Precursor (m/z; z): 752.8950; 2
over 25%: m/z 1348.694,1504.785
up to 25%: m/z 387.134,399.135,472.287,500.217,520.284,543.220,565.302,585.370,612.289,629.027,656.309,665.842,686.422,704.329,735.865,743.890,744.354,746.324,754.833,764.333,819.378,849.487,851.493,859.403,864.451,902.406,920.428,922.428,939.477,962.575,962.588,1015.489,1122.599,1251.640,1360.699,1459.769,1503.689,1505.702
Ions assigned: 472.287: y4 | 585.370: y5 | 686.422: y6 | 849.487: y7 | 962.575: y8 | 1122.599: y9 | 1251.640: y10 | 1348.694: y11 | 543.220: b4 | 656.309: b5 | 819.378: b6 | 920.428: b7 | 665.842: y11-H2O²⁺ | 902.406: b7-H2O | 1015.489: b8-H2O | 743.890: precursor-H2O²⁺ | 1504.785: precursor | 387.134: int PEC[Carbamidomethyl] | 500.217: int PEC[Carbamidomethyl]L | 764.333: int PEC[Carbamidomethyl]LYT
Peptide candidates:
1) [Carbamidomethyl]-VPEC[Carbamidomethyl]LYTLPSLR - fairly high, 85%
Modified residues: carbamidomethylation on the N-terminus and carbamidomethylation on C4 | Theoretical neutral mass: 1503.7756 Da | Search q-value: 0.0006 | Protein's organism: Mus musculus

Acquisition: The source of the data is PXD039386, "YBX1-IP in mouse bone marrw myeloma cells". Organism: Mus musculus. Recorded for this sample: material: bone marrow myeloma cells; treatment: immunoprecipitation with anti-YBX1 antibody; extract: YBX1 immunoprecipitate, in-gel trypsin digest. Enzyme: trypsin. Which instrument and fragmentation? Q Exactive HF and CID.